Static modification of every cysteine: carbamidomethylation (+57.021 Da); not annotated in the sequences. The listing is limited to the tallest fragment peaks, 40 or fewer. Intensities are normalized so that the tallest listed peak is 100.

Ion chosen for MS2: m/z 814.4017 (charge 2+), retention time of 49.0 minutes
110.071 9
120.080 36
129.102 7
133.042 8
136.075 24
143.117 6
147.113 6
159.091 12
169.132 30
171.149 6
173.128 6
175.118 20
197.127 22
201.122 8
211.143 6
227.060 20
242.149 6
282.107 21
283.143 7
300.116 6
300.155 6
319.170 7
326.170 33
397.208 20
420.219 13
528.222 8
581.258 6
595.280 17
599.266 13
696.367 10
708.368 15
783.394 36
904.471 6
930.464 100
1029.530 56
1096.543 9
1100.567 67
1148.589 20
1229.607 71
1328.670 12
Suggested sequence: DSPVEAVFSYLTGSR
Conf.: 99%
Also possible: none close
PTMs: none
Chemical formula: C72H110N18O25
Monoisotopic mass: 1626.7890 Da
Precursor error: -0.1 ppm
Intensity explained: 78%
Backbone bonds with an ion: 10 of 14
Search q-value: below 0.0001
Precursor neutral mass: 1626.789 Da
Stretches of unproven order: D1-P3, Y10-L11, G13-S14
Peak identities:
120.080 immonium F
136.075 immonium Y
169.132 internal-PV-CO
175.118 y1
197.127 internal-PV
282.107 b3-H2O
300.116 b3
300.155 internal-VEA
319.170 y3
326.170 internal-PVE
397.208 internal-PVEA
420.219 y4
528.222 b5
581.258 b6-H2O
599.266 b6
696.367 y6
783.394 y7
930.464 y8
1029.530 y9
1100.567 y10
1229.607 y11
1328.670 y12

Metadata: Sample from Mus musculus. The study tests whether intratumoral injection of the trivalent live attenuated measles, mumps and rubella vaccine controls tumors in syngeneic mouse models of hepatocellular and colorectal cancer. Subcutaneous Hepa 1-6 tumors treated with PBS or MMR were harvested at day 28, formalin-fixed and paraffin-embedded, and profiled by transcriptomics and label-free proteomics. FFPE tumors deparaffinized with xylene, lysed in SDS, reduced, alkylated, FASP trypsin digestion; nanoLC on CSH C18, 60 min gradient; Orbitrap Exploris 480 DDA, MS1 120,000, HCD MS/MS 15,000. The sample: strain: Hepa 1-6 syngeneic tumor; material: tumor tissue, formalin-fixed paraffin-embedded. The protease here was trypsin. The spectra were recorded on Orbitrap Exploris 480.